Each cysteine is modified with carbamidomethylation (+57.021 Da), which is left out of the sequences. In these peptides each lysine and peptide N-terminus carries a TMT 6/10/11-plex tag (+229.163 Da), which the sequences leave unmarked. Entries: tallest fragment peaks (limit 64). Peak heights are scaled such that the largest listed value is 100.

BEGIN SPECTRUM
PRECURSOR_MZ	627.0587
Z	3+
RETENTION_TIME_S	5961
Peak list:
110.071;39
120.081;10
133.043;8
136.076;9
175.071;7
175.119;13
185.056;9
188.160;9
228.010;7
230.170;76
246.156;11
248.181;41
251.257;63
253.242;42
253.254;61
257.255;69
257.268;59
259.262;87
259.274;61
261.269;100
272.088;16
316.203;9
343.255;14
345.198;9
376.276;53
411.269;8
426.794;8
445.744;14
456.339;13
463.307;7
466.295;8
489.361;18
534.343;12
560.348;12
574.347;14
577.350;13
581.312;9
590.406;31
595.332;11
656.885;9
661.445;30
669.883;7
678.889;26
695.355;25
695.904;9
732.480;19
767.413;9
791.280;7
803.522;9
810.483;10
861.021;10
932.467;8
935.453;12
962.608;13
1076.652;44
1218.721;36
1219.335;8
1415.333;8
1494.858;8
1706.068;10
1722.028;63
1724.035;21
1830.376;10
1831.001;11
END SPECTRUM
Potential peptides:
- DKFLNAAATIK, probability 99%
Theoretical neutral mass: 1878.1547 Da
Share of listed intensity explained: 25%
Bond coverage: 8 of 10
Source protein: Polycystin 2 (MGAL_10B040037, A0A8B6GBR6)
Residues: 868-878
Fragment annotation: 120.081 -> Imm-F | 230.170 -> intact tag | 345.198 -> b1 | 376.276 -> y1 | 489.361 -> y2 | 574.347 -> b6(2+) | 590.406 -> y3 | 661.445 -> y4 | 695.904 -> b9(2+) | 732.480 -> y5 | 803.522 -> y6 | 962.608 -> b4 | 1076.652 -> b5 | 1218.721 -> b7

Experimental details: The sample analysed here came from Mytilus galloprovincialis. The sample: material: oocytes; multiplexed conditions: seawater control, DMSO 1.5 M, ethylene glycol 1.5 M, each cryoprotectant with flash freezing or monitored slow freezing; fraction: 8. Digested with trypsin. The data come from LTQ Orbitrap Elite.